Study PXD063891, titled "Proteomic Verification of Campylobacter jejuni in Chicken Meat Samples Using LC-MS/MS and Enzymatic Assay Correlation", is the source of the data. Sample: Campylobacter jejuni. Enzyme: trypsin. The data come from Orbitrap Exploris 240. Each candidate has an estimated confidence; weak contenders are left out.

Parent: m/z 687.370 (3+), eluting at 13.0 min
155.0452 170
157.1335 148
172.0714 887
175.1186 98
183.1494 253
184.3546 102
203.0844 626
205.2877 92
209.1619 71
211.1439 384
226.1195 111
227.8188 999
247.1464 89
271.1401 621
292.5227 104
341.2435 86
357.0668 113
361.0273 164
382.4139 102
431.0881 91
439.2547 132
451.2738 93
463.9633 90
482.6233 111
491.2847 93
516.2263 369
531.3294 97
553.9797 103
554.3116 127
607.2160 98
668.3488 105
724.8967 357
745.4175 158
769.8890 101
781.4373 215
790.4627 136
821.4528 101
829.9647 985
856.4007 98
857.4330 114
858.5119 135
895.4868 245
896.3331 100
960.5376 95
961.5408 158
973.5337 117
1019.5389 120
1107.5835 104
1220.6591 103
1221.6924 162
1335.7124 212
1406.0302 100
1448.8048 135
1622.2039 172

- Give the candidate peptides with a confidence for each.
  1) GNVMPLIDLAQRFNLGSSK - very strong, 99%

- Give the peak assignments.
  491.2847: y_5 | 1107.5835: y_10 | 1220.6591: y_11 | 1335.7124: y_12 | 668.3488: y_12^2 | 1448.8048: y_13 | 724.8967: y_13^2 | 781.4373: y_14^2 | 829.9647: y_15^2 | 895.4868: y_16^2 | 172.0714: b_2 | 271.1401: b_3 | 1019.5389: y_9-NH3 | 821.4528: y_15-NH3^2 | 155.0452: b_2-NH3 | 183.1494: PL-CO internal | 211.1439: PL internal | 439.2547: PLID internal

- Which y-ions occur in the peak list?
  y5, y10, y11, y12, y13, y14, y15 and y16.

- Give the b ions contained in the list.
  b2 and b3.

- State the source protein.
  Purine-binding chemotaxis protein CheW (F2N06_02900, A0A698FFG1), residues 76 to 94.